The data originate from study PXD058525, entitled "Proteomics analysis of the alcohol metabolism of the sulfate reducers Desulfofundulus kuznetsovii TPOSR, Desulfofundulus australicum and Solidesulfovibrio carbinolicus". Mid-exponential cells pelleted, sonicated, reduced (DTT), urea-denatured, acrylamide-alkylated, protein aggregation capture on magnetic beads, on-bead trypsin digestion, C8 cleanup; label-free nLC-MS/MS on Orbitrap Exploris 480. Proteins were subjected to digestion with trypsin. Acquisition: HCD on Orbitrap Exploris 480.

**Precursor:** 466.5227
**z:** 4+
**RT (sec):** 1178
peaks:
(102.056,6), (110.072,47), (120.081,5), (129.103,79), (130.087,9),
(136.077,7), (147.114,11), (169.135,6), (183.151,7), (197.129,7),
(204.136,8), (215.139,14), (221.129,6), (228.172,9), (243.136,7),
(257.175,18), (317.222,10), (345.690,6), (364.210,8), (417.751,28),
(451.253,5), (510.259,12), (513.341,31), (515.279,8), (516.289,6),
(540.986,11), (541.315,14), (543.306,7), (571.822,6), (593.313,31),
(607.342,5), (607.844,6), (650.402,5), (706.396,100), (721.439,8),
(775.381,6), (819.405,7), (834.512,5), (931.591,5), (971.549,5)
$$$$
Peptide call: LEHRPGELPLAHPVLGK (confidence 0.99)
Elemental formula: C85H139N25O22 | Calculated monoisotopic mass: 1862.0527 Da | Precursor mass error: +4.8 ppm | Matched intensity: 56% | Bonds covered: 10 of 16 | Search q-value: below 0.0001 | Observed mass: 1862.062 Da | Order taken from the database: L1-E2, H3-G6, L8-P9, P13-V14
Ion assignments: y1 147.114; y2 204.136; y3 317.222; y5 513.341; y5^2 257.175; y6 650.402; y7 721.439; y15^3 540.986; b2 243.136; b6^2 345.690; b7 819.405; b9^2 515.279; b10^2 571.822; b11^2 607.342; b14^3 516.289; y1-18 129.103; y1-17 130.087; a2 215.139; E immonium 102.056; H immonium 110.072; y15^3 13C 541.315; b11^2 13C 607.844